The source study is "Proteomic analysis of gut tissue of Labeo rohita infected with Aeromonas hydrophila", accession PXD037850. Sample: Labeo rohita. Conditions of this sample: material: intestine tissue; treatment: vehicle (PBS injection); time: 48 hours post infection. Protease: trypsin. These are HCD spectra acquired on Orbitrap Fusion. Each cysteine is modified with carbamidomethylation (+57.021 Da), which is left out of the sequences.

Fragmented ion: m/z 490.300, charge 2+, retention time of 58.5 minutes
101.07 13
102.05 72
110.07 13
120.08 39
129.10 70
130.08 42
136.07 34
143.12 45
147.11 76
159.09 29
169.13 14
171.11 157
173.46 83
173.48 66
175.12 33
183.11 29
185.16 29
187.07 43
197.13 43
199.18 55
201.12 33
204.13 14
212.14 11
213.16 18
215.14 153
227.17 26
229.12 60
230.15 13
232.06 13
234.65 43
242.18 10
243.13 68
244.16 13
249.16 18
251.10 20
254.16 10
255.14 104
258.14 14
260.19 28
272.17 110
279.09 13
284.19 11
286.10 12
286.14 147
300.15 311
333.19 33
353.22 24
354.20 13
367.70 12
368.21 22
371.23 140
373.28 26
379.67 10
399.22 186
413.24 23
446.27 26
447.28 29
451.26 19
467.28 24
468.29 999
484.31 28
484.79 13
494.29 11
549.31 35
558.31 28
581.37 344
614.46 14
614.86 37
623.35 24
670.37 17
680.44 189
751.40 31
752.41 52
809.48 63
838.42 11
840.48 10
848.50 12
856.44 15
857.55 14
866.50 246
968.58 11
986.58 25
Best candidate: LGEVIPVPR - 99%
Calculated mass: 978.5862 Da | Species: Labeo rohita | Measured neutral mass: 978.585 Da | Stretches of unproven order: P6-V7
Identified fragments: 102.05 Imm-E | 143.12 a2 | 169.13 PV-CO internal | 171.11 b2 | 175.12 y1 | 185.16 VI-CO internal | 187.07 GE internal | 197.13 PV internal | 201.12 EV-CO internal | 213.16 VI internal | 229.12 EV internal | 234.65 y4^2 | 254.16 y2-H2O | 255.14 y2-NH3 | 272.17 y2 | 286.14 GEV internal | 300.15 b3 | 371.23 a4 | 399.22 b4 | 451.26 y4-NH3 | 468.29 y4 | 494.29 b5-H2O | 581.37 y5 | 680.44 y6 | 809.48 y7 | 866.50 y8